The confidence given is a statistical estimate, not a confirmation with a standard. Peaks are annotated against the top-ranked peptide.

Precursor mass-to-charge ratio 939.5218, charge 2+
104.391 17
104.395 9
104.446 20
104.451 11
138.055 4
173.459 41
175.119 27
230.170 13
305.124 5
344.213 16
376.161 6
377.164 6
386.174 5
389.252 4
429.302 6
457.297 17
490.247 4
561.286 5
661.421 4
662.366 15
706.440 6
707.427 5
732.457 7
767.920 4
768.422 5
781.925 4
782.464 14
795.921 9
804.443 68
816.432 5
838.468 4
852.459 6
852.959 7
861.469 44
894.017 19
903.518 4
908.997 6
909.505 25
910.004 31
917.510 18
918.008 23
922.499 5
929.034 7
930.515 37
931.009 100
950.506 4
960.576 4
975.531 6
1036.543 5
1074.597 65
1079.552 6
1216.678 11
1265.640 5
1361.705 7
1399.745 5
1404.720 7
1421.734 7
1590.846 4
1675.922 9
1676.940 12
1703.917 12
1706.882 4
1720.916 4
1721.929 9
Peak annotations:
175.119  y1
389.252  y3
662.366  y5
975.531  y8
1074.597  y9
1421.734  y12
767.920  y13²⁺
344.213  b1
457.297  b2
804.443  b5
903.518  b6
1216.678  b9
1590.846  b12
1703.917  b13
1404.720  y12-NH3
429.302  a2
1675.922  a13
930.515  precursor-H2O²⁺
931.009  precursor-NH3²⁺
230.170  cleaved tag
768.422  y13²⁺ M+1
Suggested sequence: (+229.16)-NLPLDVAIEC(+57.02)LTLR with a sodium ion in place of a proton (+21.982 Da); the site is not settled
Confidence: 90%
Protein: Tektin-2 (TEKT2, Q9UIF3)
Measured neutral mass: 1877.029 Da

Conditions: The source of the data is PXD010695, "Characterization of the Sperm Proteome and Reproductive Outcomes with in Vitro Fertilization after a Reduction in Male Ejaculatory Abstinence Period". Taxon: Homo sapiens. Conditions of this sample: material: sperm from semen; clinical group: normal. Enzyme used for proteolysis: trypsin. Fragment spectra were generated by HCD and measured on Orbitrap Fusion.